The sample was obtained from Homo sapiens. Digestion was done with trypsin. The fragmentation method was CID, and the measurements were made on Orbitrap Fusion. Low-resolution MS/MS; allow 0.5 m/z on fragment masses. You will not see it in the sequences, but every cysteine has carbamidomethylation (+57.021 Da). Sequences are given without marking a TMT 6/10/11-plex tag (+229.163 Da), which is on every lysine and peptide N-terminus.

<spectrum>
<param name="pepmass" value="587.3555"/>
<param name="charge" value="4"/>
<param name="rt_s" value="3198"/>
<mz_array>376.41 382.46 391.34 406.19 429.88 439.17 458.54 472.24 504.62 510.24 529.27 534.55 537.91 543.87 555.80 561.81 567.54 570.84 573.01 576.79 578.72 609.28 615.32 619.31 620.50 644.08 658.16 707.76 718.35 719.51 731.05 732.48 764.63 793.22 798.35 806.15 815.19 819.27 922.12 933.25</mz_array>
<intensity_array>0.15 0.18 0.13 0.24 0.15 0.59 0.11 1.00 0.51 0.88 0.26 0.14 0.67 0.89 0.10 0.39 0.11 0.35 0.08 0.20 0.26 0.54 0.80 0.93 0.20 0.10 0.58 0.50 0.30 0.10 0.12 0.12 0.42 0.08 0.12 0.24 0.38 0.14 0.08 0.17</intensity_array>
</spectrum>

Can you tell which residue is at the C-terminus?
Arginine, R.

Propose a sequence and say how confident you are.
KKAEAVVNTVDISER
Probability correct: 0.99
Other candidates: -

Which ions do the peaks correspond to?
m/z 391.34: y3
m/z 619.31: y5
m/z 718.35: y6
m/z 819.27: y7
m/z 573.01: b4++
m/z 658.16: b6++
m/z 707.76: b7++
m/z 472.24: b7+++
m/z 764.63: b8++
m/z 510.24: b8+++
m/z 815.19: b9++
m/z 543.87: b9+++
m/z 922.12: b11++
m/z 615.32: b11+++
m/z 806.15: b9-H2O++
m/z 620.50: y5 iso1
m/z 719.51: y6 iso1